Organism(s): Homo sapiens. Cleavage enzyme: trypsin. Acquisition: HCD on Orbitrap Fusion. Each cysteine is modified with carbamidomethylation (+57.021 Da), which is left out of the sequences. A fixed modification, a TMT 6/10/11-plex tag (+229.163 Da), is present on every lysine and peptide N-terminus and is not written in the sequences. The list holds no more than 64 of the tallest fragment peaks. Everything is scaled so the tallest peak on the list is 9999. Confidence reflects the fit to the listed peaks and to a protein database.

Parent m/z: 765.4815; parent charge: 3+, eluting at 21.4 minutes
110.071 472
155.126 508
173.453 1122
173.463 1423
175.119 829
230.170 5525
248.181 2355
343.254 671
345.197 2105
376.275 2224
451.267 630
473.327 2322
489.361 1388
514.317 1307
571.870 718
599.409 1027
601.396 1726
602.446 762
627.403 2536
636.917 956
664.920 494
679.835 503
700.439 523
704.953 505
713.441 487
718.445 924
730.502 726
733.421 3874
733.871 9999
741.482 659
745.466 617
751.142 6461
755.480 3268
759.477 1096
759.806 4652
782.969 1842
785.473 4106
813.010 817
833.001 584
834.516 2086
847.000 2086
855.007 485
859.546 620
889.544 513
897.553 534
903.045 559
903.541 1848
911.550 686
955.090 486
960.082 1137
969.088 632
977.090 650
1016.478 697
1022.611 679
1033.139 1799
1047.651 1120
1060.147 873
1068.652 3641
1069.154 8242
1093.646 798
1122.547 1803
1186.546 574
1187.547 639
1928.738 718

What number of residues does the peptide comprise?
Peptide length = 11 residues.

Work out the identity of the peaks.
y1 at 376.275, y2 at 489.361, y3 at 602.446, y4 at 730.502, y5 at 859.546, y6 at 1022.611, y7 at 1093.646, b4 2+ at 601.396, b5 2+ at 636.917, b6 2+ at 718.445, b7 2+ at 782.969, b8 2+ at 847.000, b9 2+ at 903.541, b10 2+ at 960.082, precursor-H2O 3+ at 759.477, precursor-NH3 3+ at 759.806, whole tag at 230.170

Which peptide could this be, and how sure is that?
KKQEAYEQLLK
How sure: firm

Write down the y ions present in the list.
y1, y2, y3, y4, y5, y6 and y7.

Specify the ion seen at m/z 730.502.
The peak at m/z 730.502 is the ion y4, which here means the last 4 residues (QLLK), charge 1+.

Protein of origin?
Meiosis-specific nuclear structural protein 1 (MNS1, Q8NEH6), residues 201 to 211.